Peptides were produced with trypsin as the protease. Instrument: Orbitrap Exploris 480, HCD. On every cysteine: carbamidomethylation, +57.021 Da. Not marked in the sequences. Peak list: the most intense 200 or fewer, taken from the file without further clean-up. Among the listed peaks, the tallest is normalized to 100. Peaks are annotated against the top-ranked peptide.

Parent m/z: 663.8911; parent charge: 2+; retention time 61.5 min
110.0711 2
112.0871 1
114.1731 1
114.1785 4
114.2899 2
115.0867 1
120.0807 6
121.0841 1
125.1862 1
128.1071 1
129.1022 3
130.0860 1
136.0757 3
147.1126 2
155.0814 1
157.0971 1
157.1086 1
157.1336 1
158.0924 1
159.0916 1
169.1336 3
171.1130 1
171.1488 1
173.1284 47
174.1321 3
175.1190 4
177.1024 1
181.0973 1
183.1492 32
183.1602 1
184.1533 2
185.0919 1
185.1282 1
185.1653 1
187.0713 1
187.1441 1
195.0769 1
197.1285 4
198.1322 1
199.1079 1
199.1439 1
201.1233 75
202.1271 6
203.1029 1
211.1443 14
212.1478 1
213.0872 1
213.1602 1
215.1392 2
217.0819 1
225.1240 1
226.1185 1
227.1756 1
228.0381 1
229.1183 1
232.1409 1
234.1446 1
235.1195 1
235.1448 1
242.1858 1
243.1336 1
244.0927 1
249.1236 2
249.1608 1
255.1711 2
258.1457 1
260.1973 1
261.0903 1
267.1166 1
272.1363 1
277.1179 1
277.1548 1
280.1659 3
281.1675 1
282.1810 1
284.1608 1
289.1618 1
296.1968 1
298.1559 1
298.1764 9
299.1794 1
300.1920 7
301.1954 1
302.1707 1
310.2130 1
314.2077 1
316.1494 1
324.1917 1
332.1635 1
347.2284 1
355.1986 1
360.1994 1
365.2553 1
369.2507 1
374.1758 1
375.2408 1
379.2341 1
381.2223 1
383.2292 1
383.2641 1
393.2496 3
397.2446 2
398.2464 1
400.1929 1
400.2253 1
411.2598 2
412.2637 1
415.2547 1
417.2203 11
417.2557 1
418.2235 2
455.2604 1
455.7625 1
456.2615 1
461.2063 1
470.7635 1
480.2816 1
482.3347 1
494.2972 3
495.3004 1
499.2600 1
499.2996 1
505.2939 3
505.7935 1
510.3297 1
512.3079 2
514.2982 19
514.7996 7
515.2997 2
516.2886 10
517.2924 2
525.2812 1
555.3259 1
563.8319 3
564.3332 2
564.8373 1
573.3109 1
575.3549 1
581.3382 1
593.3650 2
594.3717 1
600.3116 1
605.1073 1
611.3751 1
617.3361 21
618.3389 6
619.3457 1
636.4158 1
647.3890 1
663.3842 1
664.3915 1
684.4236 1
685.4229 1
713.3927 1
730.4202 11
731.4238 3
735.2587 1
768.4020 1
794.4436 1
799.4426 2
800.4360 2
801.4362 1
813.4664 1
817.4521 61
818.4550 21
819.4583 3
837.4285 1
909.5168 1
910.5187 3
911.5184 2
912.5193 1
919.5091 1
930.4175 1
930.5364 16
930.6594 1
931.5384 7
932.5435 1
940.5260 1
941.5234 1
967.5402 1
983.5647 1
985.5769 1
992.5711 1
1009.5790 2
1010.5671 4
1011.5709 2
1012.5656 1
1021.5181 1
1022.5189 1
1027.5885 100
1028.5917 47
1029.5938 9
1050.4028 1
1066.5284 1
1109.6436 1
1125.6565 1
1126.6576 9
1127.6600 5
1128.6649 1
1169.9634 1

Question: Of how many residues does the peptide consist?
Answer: The peptide has 13 residues.

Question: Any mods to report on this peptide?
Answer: No.

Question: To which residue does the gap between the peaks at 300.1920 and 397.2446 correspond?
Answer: Between the peaks lies a gap of 97.0526, matching proline (P), for which the residue mass is 97.0528.

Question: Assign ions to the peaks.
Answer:
ion	m/z
y1	175.12
y2	289.16
y3	360.20
y4	417.22
y5	516.29
y6	617.34
y7	730.42
y8	817.45
y9	930.54
y10	1027.59
y10++	514.30
y11	1126.66
y11++	563.83
b2	201.12
b3	300.19
b4	397.24
b5	510.33
y1-H2O	157.11
y1-NH3	158.09
y2-NH3	272.14
y4-NH3	400.19
y5-NH3	499.26
y6-NH3	600.31
y7-NH3	713.39
y8-H2O	799.44
y8-H2O++	400.23
y10-H2O	1009.58
y10-NH3	1010.57
y10-H2O++	505.29
b3-H2O	282.18
b4-H2O	379.23
a2	173.13
a4	369.25
a5	482.33
int(VG-CO)	129.10
int(VG)	157.10
int(VP-CO)	169.13
int(VV-CO)	171.15
int(PI-CO)	183.15
int(LT-CO)	187.14
int(VP)	197.13
int(VV)	199.14
int(PI)	211.14
int(LT)	215.14
int(TVG)	258.15
int(PIS-H2O)	280.17
int(SLT-H2O)	284.16
int(VVP)	296.20
int(PIS)	298.18
int(SLT)	302.17
int(VPI)	310.21
int(ISL)	314.21
int(PISL)	411.26
int(ISLT)	415.25
int(PISLT)	512.31
int(PISLTV)	611.38
R-NH3 immonium	112.09
a2 13C	174.13
int(PI-CO) 13C	184.15
int(VP) 13C	198.13
b2 13C	202.13
int(PI) 13C	212.15
int(PIS-H2O) 13C	281.17
int(PIS) 13C	299.18
b3 13C	301.20
b4 13C	398.25
int(PISL) 13C	412.26
y4 13C	418.22
y10-H2O++ 13C	505.79
y10++ 13C	514.80
y10++ 13C2	515.30
y5 13C	517.29
y11++ 13C	564.33
y11++ 13C2	564.84
y6 13C	618.34
y6 13C2	619.35
y7 13C	731.42
y8 13C	818.46
y8 13C2	819.46
y9 13C	931.54
y9 13C2	932.54
y10-NH3 13C	1011.57
y10-NH3 13C2	1012.57
y10 13C	1028.59
y10 13C2	1029.59
y11 13C	1127.66
y11 13C2	1128.66

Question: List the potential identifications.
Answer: TVVPISLTVGANR (confidence 99%)

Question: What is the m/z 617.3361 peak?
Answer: You are looking at y6 at m/z 617.3361, which corresponds to the last 6 residues (TVGANR), charge 1+.

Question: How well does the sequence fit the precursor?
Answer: Calculation gives m/z 663.8906, hence an error of +0.7 ppm.